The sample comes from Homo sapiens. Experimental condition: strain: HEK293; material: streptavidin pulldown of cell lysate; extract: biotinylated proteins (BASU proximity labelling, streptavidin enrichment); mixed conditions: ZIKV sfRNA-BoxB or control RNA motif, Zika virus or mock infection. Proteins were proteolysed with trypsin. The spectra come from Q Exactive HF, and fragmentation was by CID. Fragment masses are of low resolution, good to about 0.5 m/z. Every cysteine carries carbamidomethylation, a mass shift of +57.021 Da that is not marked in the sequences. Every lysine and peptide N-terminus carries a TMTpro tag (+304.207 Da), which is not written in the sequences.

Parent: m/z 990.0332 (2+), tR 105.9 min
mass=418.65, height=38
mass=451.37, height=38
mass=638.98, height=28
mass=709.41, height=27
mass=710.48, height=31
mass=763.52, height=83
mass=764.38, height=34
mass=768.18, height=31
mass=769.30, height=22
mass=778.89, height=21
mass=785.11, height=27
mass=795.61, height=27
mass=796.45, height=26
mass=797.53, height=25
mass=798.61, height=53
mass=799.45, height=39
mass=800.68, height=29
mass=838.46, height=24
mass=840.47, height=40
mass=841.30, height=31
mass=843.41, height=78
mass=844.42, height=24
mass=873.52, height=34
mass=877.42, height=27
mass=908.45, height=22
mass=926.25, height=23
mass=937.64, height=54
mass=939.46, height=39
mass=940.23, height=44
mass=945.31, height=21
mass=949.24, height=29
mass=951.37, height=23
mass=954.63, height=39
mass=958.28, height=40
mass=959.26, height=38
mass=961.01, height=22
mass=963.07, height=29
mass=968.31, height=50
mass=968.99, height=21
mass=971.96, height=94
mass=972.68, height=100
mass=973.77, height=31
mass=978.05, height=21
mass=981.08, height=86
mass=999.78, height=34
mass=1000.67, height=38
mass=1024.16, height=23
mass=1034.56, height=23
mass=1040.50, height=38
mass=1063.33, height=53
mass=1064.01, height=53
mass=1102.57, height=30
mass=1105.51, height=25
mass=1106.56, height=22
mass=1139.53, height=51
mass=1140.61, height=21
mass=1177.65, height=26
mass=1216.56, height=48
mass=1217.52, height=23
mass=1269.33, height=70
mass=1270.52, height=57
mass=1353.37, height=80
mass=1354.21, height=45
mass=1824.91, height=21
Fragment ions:
451.37: y1+
763.52: y4+
877.42: y5+
1040.50: y6+
1139.53: y7+
840.47: b4+
939.46: b5+
1102.57: b6+
1216.56: b7+
981.08: p-H2O++
764.38: y4+ isotope
1140.61: y7+ isotope
1217.52: b7+ isotope
Peptide call: LFCDVYNPQSK
Conf.: near certain
Mass error: +2.0 ppm
Matched intensity: 23%
Bonds covered: 5 of 10
Measured neutral mass: 1978.052 Da
Residues whose order the peaks leave open: L1-D4, P8-S10